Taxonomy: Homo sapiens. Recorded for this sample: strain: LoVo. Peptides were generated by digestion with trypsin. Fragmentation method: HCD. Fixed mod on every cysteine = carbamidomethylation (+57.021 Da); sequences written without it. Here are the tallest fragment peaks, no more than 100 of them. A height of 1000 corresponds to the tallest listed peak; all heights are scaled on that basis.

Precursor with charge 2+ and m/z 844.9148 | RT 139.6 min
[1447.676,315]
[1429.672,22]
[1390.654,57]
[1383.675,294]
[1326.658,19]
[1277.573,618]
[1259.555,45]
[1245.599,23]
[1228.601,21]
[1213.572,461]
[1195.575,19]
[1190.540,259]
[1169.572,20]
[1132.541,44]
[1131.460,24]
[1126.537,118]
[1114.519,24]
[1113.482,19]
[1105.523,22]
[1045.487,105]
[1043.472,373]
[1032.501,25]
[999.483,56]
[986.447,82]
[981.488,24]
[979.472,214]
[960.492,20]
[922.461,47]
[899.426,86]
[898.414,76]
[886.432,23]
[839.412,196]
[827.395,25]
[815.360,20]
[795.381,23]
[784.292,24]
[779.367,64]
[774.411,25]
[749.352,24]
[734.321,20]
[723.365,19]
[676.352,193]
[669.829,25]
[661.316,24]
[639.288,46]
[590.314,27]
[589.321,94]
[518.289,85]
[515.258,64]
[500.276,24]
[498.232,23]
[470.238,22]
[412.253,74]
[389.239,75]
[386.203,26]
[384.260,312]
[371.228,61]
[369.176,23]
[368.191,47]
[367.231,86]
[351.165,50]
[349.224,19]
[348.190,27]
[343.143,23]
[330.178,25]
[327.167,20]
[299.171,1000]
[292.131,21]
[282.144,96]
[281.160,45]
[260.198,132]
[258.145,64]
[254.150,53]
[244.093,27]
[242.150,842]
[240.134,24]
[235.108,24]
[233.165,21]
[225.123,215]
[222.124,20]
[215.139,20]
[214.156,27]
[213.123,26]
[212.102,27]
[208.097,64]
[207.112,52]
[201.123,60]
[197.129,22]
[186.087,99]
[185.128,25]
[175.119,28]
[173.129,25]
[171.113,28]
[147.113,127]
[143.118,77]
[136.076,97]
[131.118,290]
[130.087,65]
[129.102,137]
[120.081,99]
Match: LQGISFGM[Oxidation]YSAEELK
Confidence: 99%
PTMs: oxidation on M8
Chemical formula: C75H117N17O25S
Theoretical neutral mass: 1687.8127 Da
Precursor mass error: +1.4 ppm
Intensity explained: 79%
Protein: DNA-directed RNA polymerase I subunit RPA1 (POLR1A, O95602)
Taxon: Homo sapiens
Precursor neutral mass: 1687.815 Da
Assignments: immonium F (120.081) | y1-H2O (129.102) | y1-NH3 (130.087) | immonium Y (136.076) | int(GI-CO) (143.118) | y1 (147.113) | int(GI) (171.113) | int(IS-CO) (173.129) | int(QG) (186.087) | int(IS) (201.123) | int(SF-CO) (207.112) | a2 (214.156) | b2-NH3 (225.123) | int(SF) (235.108) | int(GIS-H2O) (240.134) | b2 (242.150) | int(GIS) (258.145) | y2 (260.198) | b3-H2O (281.160) | b3-NH3 (282.144) | int(SFG) (292.131) | b3 (299.171) | int(ISF-H2O) (330.178) | int(ISF) (348.190) | y3-H2O (371.228) | a4 (384.260) | int(QGIS) (386.203) | y3 (389.239) | b4 (412.253) | y4-H2O (500.276) | y5 (589.321) | y11²⁺ (639.288) | y6 (676.352) | y14-H2O²⁺ (779.367) | y7 (839.412) | y9-CH4SO (979.472) | y8 (986.447) | y9 (1043.472) | y10-CH4SO (1126.537) | y10 (1190.540) | y11-CH4SO (1213.572) | y11-H2O (1259.555) | y11 (1277.573) | y12-CH4SO (1326.658) | y13-CH4SO (1383.675) | y12 (1390.654) | y13-H2O (1429.672) | y13 (1447.676)